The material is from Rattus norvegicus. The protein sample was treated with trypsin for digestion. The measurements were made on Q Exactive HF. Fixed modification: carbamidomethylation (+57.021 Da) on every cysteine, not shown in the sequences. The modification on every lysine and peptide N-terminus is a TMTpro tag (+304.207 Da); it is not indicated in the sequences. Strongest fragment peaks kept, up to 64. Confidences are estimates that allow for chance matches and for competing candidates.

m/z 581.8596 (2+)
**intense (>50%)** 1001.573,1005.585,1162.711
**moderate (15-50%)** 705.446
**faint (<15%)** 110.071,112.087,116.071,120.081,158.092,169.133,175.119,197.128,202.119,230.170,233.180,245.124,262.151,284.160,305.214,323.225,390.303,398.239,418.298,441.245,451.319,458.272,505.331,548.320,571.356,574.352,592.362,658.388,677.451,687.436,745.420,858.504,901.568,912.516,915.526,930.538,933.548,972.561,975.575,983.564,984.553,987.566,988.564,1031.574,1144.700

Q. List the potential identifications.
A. LSSLPVSR
Certainty: confident

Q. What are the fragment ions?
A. Imm-R-NH3 = 112.087, y1-NH3 = 158.092, y1 = 175.119, y2-NH3 = 245.124, y2 = 262.151, whole tag = 305.214, a1 = 390.303, b1 = 418.298, y4-NH3 = 441.245, y4 = 458.272, b2 = 505.331, y5 = 571.356, b3-H2O = 574.352, b3 = 592.362, y6 = 658.388, a4 = 677.451, b4-H2O = 687.436, b4 = 705.446, y7 = 745.420, b6 = 901.568, precursor = 1162.711

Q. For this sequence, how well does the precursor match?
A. The calculated m/z equals 581.8594; accordingly, the error equals +0.4 ppm.

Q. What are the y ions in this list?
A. y1, y2, y4, y5, y6 and y7.